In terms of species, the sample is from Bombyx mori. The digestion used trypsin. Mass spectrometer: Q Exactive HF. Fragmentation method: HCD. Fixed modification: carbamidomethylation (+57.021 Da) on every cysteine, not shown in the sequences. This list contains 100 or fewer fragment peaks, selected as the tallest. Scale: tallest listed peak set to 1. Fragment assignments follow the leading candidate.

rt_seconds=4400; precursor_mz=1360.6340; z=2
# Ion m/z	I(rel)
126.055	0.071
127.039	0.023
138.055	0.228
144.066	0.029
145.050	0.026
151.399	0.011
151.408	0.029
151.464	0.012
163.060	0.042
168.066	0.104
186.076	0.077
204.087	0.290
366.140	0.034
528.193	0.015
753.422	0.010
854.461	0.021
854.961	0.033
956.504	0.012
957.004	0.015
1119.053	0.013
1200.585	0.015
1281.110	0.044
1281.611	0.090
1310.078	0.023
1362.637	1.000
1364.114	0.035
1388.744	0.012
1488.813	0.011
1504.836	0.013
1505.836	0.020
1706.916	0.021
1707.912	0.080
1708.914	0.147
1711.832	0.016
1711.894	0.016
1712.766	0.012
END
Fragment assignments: nothing assigned
First choice: unassigned